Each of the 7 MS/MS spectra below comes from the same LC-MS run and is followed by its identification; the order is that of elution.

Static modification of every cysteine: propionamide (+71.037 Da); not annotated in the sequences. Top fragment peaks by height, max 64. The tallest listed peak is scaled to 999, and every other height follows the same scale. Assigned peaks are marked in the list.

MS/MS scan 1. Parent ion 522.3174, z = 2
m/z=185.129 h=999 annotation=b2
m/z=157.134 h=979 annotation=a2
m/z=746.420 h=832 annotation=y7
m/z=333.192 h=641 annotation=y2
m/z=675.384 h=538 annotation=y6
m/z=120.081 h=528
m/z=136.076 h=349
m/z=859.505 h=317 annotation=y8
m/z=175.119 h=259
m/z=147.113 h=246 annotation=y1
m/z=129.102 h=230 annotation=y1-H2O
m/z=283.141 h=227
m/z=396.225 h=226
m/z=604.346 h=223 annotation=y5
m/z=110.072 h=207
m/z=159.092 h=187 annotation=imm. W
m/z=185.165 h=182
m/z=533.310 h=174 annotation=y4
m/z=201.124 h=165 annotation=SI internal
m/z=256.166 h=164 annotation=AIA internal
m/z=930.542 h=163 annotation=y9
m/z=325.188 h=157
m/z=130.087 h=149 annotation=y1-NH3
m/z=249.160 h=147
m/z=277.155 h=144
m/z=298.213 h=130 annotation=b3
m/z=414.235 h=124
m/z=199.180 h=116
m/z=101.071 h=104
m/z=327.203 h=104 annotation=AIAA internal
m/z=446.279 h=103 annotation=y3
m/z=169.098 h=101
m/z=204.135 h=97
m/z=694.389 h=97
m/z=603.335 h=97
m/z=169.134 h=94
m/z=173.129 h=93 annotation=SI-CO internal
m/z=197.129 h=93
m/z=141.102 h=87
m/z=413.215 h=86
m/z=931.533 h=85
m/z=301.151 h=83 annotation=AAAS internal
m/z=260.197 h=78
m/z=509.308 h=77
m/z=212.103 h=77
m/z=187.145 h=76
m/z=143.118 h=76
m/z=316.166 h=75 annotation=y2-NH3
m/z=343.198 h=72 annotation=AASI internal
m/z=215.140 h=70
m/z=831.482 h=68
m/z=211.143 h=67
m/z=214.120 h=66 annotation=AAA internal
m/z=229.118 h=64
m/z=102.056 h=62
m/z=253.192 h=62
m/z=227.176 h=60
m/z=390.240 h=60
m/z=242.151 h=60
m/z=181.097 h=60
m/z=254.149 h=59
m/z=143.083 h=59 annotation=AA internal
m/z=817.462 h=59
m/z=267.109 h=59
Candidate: LAIAAASIWK 99%
Modified residues: none
Calculated monoisotopic mass: 1042.6175 Da
Intensity explained: 59%

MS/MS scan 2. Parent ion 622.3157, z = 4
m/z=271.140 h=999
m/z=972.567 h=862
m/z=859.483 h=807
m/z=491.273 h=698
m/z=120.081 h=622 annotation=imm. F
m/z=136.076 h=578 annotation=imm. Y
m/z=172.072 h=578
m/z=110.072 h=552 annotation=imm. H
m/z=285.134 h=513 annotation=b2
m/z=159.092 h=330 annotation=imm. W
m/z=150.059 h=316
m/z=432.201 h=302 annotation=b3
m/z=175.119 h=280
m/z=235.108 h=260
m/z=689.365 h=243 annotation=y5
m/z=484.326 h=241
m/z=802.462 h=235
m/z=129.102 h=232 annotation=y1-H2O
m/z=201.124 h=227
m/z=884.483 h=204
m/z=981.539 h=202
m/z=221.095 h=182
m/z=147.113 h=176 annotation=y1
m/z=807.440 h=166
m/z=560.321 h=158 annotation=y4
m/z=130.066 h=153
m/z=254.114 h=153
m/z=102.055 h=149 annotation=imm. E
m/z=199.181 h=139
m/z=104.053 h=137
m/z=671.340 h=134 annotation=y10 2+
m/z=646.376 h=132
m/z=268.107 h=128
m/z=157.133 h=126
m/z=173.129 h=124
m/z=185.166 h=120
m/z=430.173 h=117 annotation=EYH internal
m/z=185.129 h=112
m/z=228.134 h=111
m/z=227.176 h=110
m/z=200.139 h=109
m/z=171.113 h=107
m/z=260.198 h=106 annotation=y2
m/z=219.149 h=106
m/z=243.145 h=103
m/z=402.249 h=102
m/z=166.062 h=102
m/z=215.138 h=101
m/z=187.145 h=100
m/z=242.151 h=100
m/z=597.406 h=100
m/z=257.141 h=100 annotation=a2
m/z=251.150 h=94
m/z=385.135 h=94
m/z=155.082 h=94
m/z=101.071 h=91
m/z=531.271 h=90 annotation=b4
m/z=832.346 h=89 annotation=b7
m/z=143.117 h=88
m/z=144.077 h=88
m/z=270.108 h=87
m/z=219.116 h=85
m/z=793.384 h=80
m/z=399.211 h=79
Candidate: FHFVEGDISIHSEWIEYHIK 90%
Modified residues: none
Calculated monoisotopic mass: 2485.2066 Da
Intensity explained: 32%

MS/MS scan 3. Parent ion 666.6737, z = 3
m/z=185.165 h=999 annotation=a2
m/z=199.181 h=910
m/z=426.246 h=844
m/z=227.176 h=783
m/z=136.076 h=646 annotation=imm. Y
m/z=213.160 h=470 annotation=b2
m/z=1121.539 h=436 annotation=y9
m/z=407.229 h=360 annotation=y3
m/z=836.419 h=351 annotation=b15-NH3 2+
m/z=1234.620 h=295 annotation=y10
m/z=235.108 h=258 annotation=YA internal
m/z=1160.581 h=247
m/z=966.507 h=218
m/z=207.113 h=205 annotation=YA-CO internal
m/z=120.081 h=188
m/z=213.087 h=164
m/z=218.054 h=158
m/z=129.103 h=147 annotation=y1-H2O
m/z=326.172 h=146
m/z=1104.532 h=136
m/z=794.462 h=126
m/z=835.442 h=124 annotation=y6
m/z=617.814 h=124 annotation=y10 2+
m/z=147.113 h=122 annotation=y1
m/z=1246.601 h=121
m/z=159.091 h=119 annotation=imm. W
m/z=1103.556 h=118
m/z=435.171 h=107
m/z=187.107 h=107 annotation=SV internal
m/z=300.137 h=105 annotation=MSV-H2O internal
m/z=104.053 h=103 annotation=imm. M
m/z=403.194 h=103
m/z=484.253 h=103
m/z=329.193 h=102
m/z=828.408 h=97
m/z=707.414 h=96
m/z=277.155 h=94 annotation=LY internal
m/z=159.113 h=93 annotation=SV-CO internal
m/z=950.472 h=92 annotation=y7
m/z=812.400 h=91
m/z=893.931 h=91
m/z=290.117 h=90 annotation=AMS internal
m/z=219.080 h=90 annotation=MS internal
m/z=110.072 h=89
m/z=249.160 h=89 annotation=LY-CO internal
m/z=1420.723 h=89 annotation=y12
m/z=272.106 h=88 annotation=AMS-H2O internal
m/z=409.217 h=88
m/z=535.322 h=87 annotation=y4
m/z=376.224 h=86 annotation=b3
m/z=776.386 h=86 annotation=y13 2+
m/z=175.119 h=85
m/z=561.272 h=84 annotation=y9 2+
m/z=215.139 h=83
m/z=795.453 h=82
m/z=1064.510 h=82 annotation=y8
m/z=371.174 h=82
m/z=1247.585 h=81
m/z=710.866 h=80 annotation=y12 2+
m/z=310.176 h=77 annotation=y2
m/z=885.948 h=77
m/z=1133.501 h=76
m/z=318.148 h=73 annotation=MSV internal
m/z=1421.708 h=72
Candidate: VLYAMSVLGNDWNKPYK 90%
Modified residues: none
Calculated monoisotopic mass: 1997.0081 Da
Intensity explained: 52%
Likely also present: LIVPDLWGHGDSPALPPGR (3+, m/z 666.36): y1 175.119, b2 227.176, y3 329.193, y4 426.246, y10 966.507, y11 1103.556, y12 1160.581

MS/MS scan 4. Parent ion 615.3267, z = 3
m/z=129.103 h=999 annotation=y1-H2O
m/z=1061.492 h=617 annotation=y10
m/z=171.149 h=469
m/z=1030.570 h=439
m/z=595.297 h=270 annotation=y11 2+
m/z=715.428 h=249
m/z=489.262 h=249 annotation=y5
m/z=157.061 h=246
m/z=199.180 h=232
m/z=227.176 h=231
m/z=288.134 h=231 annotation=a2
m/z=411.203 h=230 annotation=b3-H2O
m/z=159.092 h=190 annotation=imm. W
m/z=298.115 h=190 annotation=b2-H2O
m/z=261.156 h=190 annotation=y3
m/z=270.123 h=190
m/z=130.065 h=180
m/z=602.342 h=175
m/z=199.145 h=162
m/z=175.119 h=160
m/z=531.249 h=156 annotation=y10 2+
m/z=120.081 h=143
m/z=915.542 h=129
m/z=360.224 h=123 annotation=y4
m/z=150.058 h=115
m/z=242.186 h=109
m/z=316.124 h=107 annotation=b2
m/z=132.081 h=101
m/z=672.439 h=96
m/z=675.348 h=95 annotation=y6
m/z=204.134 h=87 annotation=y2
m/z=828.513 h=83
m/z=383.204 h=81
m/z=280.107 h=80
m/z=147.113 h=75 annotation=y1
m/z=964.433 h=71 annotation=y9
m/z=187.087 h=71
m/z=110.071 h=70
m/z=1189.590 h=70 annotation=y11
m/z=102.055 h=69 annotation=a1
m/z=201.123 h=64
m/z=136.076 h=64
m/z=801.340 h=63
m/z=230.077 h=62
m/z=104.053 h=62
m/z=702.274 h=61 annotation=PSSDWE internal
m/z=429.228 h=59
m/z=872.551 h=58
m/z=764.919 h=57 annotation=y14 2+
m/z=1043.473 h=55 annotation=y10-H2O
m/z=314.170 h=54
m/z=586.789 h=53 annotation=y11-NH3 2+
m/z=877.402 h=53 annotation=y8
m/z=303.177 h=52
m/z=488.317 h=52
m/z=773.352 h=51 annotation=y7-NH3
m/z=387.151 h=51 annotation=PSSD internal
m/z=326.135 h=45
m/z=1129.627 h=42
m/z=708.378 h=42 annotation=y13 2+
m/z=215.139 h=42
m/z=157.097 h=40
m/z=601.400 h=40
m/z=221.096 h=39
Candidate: EWLLIKPSSDWEVGGK 99%
Modified residues: none
Calculated monoisotopic mass: 1842.9516 Da
Intensity explained: 49%
Likely also present: VVDSLLIWQR (2+, m/z 614.86): y1 175.119, b2 199.145, y2 303.177, b3 314.170, y4 602.342, y5 715.428, y6 828.513, y7 915.542, y8 1030.570

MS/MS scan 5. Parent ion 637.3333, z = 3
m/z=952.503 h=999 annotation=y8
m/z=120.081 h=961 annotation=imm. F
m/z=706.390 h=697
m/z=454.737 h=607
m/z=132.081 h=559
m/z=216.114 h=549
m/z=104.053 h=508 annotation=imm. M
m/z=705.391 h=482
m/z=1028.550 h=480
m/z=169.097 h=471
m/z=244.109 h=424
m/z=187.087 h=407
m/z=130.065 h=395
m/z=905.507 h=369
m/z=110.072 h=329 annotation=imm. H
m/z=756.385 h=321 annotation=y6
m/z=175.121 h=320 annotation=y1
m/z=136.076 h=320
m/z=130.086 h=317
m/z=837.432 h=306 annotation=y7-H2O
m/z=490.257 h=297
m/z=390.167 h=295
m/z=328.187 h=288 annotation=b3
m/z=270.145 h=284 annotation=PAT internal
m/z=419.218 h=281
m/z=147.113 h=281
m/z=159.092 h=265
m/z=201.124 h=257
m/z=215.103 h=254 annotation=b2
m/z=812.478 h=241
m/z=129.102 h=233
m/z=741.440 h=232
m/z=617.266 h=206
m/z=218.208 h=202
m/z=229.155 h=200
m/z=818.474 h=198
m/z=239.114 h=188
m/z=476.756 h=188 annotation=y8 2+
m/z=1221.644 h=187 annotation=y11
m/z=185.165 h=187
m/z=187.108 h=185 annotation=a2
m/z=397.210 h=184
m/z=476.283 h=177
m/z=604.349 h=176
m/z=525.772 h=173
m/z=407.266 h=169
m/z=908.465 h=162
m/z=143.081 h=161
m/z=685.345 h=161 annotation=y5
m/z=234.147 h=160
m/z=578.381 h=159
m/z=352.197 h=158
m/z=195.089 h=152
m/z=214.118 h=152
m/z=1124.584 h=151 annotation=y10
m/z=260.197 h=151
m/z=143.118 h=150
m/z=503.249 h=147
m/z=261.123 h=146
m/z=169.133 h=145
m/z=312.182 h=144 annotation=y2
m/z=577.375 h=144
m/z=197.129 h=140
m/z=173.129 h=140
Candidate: VDIVDFPATPVAMIEHR 99%
Modified residues: none
Calculated monoisotopic mass: 1908.9768 Da
Intensity explained: 30%

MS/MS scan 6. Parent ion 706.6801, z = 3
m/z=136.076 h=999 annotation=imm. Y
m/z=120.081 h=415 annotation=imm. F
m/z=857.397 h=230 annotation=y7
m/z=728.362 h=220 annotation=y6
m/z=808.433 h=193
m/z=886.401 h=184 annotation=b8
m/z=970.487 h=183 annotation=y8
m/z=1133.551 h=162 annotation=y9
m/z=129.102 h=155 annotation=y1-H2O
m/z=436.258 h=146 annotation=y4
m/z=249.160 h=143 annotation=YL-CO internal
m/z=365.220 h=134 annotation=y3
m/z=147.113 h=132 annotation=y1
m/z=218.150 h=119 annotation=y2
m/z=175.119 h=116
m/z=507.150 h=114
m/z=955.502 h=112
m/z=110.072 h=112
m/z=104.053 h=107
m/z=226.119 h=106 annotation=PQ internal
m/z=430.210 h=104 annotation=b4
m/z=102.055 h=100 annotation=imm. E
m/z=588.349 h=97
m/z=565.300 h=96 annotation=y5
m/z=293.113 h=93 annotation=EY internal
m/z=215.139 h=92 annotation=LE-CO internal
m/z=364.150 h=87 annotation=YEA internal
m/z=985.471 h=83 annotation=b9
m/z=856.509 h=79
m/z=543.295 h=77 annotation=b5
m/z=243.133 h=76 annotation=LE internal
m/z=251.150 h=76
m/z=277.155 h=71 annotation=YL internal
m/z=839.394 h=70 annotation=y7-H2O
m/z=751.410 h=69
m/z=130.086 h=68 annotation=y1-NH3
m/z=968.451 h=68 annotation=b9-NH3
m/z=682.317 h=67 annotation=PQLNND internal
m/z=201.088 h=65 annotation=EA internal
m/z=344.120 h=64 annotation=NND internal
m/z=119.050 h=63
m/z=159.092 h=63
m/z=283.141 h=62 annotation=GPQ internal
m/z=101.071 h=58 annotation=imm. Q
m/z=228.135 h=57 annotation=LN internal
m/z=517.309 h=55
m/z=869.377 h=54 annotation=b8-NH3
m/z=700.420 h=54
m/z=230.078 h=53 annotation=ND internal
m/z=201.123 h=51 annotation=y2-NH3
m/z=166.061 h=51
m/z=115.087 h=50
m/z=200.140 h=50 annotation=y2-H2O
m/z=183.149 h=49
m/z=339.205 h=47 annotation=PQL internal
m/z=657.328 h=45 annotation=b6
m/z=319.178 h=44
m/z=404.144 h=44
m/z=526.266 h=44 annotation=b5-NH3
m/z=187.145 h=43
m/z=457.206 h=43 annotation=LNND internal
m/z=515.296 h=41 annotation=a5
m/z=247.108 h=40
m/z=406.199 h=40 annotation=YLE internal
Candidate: FGPQLNNDVYLEYEAFAK 99%
Modified residues: none
Calculated monoisotopic mass: 2117.0106 Da
Intensity explained: 76%

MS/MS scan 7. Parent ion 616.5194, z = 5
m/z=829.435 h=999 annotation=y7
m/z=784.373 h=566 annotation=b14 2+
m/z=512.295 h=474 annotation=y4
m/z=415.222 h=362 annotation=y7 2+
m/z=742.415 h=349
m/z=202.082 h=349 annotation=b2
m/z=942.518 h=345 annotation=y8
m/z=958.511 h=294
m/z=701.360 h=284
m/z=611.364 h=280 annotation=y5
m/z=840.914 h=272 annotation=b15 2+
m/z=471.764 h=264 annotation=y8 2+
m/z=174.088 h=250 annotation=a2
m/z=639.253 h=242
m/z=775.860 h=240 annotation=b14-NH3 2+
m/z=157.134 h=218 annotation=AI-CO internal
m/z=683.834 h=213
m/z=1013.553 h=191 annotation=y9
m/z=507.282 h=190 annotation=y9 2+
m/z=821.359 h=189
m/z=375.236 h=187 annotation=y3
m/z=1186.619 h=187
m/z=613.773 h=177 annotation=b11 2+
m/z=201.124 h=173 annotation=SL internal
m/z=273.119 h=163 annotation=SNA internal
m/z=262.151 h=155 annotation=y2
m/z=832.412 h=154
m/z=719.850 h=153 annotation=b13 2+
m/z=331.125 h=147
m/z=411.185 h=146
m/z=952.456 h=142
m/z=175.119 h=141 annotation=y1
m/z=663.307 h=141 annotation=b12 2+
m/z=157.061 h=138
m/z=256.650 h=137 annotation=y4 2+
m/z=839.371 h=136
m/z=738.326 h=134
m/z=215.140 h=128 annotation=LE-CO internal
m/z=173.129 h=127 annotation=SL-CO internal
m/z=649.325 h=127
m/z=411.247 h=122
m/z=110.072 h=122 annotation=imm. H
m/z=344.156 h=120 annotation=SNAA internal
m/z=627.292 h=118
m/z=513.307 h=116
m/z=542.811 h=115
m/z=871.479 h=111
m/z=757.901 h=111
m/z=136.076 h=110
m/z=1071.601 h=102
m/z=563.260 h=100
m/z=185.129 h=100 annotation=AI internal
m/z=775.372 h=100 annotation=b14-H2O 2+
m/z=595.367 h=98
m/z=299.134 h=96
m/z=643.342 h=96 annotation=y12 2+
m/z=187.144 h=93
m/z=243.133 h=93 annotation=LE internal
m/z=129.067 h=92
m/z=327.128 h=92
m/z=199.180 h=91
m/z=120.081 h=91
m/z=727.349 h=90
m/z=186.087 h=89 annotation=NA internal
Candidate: NSLDSVSDRDHVLELLSNAAISMVHLSR 99%
Modified residues: none
Calculated monoisotopic mass: 3077.5564 Da
Intensity explained: 62%

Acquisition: Enzyme used for proteolysis: trypsin. Measured on Q Exactive.